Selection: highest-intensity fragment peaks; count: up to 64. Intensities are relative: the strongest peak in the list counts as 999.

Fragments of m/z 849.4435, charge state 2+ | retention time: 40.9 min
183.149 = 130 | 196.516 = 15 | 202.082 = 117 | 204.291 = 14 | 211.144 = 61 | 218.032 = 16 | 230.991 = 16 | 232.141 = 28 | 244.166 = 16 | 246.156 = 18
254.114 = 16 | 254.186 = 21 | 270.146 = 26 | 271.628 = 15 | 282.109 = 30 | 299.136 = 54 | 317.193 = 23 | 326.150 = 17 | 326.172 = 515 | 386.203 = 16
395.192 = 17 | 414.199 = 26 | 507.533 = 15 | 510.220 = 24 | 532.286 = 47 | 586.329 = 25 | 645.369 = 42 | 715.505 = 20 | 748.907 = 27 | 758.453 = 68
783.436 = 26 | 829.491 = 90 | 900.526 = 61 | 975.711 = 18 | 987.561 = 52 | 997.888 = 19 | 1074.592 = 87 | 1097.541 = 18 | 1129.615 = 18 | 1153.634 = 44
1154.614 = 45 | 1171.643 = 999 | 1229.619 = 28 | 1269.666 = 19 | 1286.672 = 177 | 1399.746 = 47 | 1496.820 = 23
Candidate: SNPLDPSSAALLNTAAR
Assignment confidence: confident
Modifications: none; Calculated monoisotopic mass: 1696.8744 Da; Precursor mass error: -1.2 ppm; Explained intensity: 88%; Protein match: LPS-assembly protein LptD central domain-containing protein (CT0523, Q8KF09); Taxon: Chlorobaculum tepidum; Observed mass: 1696.872 Da; Stretches of unproven order: S1-N2, N13-T14, A16-R17
Fragment matches: PL-CO internal 183.149, b(2) 202.082, PL internal 211.144, y(2) 246.156, b(3)-NH3 282.109, b(3) 299.136, y(3) 317.193, PLD internal 326.172, b(4)-NH3 395.192, PSSAA internal 414.199, b(5)-NH3 510.220, y(5) 532.286, y(12) 2+ 586.329, y(6) 645.369, y(15) 2+ 748.907, y(7) 758.453, y(8) 829.491, y(9) 900.526, y(10) 987.561, y(11) 1074.592, y(12)-H2O 1153.634, y(12)-NH3 1154.614, y(12) 1171.643, y(13) 1286.672, y(14) 1399.746, y(15) 1496.820

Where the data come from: The sample material stems from Chlorobaculum tepidum TLS. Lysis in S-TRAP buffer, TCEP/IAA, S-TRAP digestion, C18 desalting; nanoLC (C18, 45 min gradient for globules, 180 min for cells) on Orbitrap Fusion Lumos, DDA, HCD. Protein cleavage by trypsin. Precursors were fragmented using HCD.